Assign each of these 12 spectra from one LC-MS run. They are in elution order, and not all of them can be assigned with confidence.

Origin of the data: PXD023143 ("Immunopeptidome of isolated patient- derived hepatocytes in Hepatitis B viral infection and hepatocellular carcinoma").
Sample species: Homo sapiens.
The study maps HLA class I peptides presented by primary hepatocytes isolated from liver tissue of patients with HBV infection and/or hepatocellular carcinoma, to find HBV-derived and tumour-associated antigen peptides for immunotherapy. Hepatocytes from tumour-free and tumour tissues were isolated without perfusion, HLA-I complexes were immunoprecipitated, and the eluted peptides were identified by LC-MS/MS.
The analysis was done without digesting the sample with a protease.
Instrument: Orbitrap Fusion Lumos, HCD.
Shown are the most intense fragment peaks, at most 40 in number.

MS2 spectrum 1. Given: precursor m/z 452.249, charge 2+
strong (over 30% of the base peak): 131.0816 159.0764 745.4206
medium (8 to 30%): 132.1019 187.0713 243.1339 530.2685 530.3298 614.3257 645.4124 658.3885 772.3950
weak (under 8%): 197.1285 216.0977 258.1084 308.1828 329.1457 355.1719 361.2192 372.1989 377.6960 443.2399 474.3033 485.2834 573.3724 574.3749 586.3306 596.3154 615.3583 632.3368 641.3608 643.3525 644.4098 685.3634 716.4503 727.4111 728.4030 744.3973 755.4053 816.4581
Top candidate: SASQRIEL 99%
Mods: none
Bonds covered: 7 of 7
Annotation:
m/z 131.0816: a2
m/z 132.1019: y1
m/z 159.0764: b2
m/z 216.0977: SQ internal
m/z 243.1339: y2-H2O
m/z 372.1989: SQR internal
m/z 377.6960: b7-H2O²⁺
m/z 443.2399: parent-H2O²⁺
m/z 485.2834: SQRI internal
m/z 530.2685: b5
m/z 530.3298: y4
m/z 615.3583: a6
m/z 641.3608: y5-NH3
m/z 643.3525: b6
m/z 658.3885: y5
m/z 727.4111: y6-H2O
m/z 744.3973: a7
m/z 745.4206: y6
m/z 772.3950: b7
m/z 816.4581: y7
Likely co-fragmented peptide: DAAAVLVSR (2+), giving b2 187.0713, b3 258.1084, b4 329.1457, y3 361.2192, y4 474.3033, y5 573.3724, y6 644.4098

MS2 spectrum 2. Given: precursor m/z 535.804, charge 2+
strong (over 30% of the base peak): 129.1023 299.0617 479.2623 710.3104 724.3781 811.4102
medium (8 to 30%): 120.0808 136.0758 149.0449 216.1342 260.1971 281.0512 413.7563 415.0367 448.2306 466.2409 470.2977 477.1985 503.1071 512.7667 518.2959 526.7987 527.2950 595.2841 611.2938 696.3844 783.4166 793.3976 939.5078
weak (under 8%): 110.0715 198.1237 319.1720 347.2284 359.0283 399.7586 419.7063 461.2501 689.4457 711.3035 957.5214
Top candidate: RQYYLSKI 80%; or RYYGAISKL 10%
The evidence is split between these peptides.
Annotation for the leading candidate:
m/z 136.0758: Y immonium
m/z 260.1971: y2
m/z 347.2284: y3
m/z 448.2306: b3
m/z 461.2501: b7-H2O²⁺
m/z 526.7987: parent-H2O²⁺
m/z 527.2950: parent-NH3²⁺
m/z 611.2938: b4
m/z 696.3844: a5
m/z 724.3781: b5
m/z 783.4166: a6
m/z 793.3976: b6-H2O
m/z 811.4102: b6
m/z 939.5078: b7

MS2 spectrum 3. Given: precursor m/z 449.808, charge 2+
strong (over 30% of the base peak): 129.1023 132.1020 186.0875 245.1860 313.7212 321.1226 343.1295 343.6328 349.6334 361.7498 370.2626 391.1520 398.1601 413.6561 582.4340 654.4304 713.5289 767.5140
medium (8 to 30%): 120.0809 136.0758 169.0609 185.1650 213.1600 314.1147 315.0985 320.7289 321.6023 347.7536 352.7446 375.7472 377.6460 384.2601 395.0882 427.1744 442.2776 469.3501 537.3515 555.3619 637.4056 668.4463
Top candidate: GQKKLVLI 90%
Mods: none
Bonds covered: 5 of 7
Annotation:
m/z 132.1020: y1
m/z 169.0609: b2-NH3
m/z 186.0875: b2
m/z 245.1860: y2
m/z 375.7472: b7-NH3²⁺
m/z 384.2601: b7²⁺
m/z 442.2776: b4
m/z 469.3501: KKLV internal
m/z 537.3515: b5-H2O
m/z 555.3619: b5
m/z 637.4056: b6-NH3
m/z 654.4304: b6
m/z 713.5289: y6
m/z 767.5140: b7

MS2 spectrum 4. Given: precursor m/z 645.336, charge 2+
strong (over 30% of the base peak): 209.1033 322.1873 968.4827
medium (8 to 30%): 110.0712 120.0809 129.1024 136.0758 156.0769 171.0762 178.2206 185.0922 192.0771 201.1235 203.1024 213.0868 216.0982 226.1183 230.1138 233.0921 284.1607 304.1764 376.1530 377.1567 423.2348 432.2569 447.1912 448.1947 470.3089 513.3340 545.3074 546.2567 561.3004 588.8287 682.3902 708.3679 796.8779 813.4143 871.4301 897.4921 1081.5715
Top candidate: AHLPAEFTPAVH 90%
Mods: none
Bonds covered: 5 of 11
Annotation:
m/z 110.0712: H immonium
m/z 120.0809: F immonium
m/z 156.0769: y1
m/z 209.1033: b2
m/z 304.1764: b3-H2O
m/z 322.1873: b3
m/z 423.2348: y4
m/z 546.2567: PAEFT internal
m/z 871.4301: y8
m/z 968.4827: y9
m/z 1081.5715: y10

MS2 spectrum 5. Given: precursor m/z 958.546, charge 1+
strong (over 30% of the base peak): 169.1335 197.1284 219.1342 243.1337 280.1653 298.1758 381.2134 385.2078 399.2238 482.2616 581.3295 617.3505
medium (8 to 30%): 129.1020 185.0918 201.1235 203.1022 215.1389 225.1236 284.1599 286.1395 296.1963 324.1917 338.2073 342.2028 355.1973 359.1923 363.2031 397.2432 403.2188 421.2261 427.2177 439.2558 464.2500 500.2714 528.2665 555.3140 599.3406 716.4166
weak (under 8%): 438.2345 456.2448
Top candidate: EIVPVTTTV 95%
Mods: none
Bonds covered: 5 of 8
Annotation:
m/z 201.1235: y2-H2O
m/z 215.1389: a2
m/z 219.1342: y2
m/z 243.1337: b2
m/z 280.1653: PVT-H2O internal
m/z 296.1963: VPV internal
m/z 298.1758: PVT internal
m/z 342.2028: b3
m/z 397.2432: VPVT internal
m/z 399.2238: PVTT internal
m/z 403.2188: y4-H2O
m/z 421.2261: y4
m/z 439.2558: b4
m/z 500.2714: PVTTT internal
m/z 599.3406: y6-H2O
m/z 617.3505: y6
m/z 716.4166: y7

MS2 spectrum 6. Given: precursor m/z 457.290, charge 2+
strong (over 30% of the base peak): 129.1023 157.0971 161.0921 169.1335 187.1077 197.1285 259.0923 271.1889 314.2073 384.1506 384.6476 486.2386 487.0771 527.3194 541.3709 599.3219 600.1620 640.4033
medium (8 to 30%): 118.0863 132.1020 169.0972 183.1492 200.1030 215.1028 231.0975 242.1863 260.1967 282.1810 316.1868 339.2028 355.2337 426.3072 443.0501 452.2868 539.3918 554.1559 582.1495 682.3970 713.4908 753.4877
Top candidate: DVAKILIAA 70%; or other 30%
Annotation:
m/z 161.0921: y2
m/z 187.1077: a2
m/z 215.1028: b2
m/z 426.3072: AKIL internal
m/z 527.3194: b5
m/z 640.4033: b6
m/z 753.4877: b7

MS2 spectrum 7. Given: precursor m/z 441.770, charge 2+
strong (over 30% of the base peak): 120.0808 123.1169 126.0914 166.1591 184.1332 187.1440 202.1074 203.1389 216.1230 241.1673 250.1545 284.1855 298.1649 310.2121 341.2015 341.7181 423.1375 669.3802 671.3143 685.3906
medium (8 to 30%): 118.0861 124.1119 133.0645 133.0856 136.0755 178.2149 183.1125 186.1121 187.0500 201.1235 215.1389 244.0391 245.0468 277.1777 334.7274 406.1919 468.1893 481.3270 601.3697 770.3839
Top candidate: no reliable match

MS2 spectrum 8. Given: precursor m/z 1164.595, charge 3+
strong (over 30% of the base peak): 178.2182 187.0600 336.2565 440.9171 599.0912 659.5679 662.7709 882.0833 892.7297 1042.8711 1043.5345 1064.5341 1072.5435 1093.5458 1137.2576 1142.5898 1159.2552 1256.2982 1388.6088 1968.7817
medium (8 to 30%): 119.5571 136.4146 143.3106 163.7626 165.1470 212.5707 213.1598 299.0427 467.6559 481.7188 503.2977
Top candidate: not identified

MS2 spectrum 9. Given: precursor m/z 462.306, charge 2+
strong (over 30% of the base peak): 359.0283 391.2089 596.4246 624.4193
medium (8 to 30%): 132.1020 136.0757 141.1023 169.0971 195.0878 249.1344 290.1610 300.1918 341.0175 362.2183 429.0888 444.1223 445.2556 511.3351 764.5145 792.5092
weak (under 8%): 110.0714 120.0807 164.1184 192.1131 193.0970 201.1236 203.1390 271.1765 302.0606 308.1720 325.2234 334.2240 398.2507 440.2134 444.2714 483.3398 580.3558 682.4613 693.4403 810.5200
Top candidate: LRQLLPAL 65%; or RQILLPAL 15%; or RQLILPAL 5%
Annotation for the leading candidate:
m/z 132.1020: y1
m/z 203.1390: y2
m/z 300.1918: y3
m/z 398.2507: b3
m/z 483.3398: a4
m/z 511.3351: b4
m/z 596.4246: a5
m/z 624.4193: b5
m/z 764.5145: a7
m/z 792.5092: b7
m/z 810.5200: y7

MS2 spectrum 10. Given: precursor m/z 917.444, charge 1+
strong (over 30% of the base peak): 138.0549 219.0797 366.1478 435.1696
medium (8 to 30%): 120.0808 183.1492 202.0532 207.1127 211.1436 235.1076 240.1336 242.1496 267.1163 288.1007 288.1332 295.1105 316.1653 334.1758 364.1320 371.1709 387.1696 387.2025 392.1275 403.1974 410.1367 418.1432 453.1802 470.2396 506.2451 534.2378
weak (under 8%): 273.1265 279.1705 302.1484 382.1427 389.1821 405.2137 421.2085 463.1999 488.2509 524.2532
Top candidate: AM(+15.99)FSVSFI 90%
Mods: oxidation on M2
Bonds covered: 4 of 7
Annotation:
m/z 120.0808: F immonium
m/z 207.1127: FS-CO internal
m/z 219.0797: b2
m/z 235.1076: FS internal
m/z 267.1163: M(+15.99)F-CO internal
m/z 279.1705: y2
m/z 295.1105: M(+15.99)F internal
m/z 302.1484: b3-CH4SO
m/z 316.1653: FSV-H2O internal
m/z 334.1758: FSV internal
m/z 364.1320: M(+15.99)FS-H2O internal
m/z 366.1478: b3
m/z 382.1427: M(+15.99)FS internal
m/z 389.1821: b4-CH4SO
m/z 421.2085: FSVS internal
m/z 435.1696: b4-H2O
m/z 453.1802: b4
m/z 488.2509: b5-CH4SO
m/z 534.2378: b5-H2O

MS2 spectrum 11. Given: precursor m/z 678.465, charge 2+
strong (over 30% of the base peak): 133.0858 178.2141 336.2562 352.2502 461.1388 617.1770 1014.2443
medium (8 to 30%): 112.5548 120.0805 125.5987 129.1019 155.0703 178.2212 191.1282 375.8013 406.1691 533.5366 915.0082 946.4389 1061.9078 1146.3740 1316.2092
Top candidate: no confident match

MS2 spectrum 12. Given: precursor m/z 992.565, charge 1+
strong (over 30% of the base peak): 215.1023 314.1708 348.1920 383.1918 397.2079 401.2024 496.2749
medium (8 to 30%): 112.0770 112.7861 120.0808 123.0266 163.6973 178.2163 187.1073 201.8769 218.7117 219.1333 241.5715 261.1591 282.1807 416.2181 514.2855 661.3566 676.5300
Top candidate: DVVSLFITV 95%
Mods: none
Bonds covered: 6 of 8
Annotation:
m/z 120.0808: F immonium
m/z 187.1073: a2
m/z 215.1023: b2
m/z 219.1333: y2
m/z 261.1591: LF internal
m/z 314.1708: b3
m/z 348.1920: SLF internal
m/z 383.1918: b4-H2O
m/z 401.2024: b4
m/z 496.2749: b5-H2O
m/z 514.2855: b5
m/z 661.3566: b6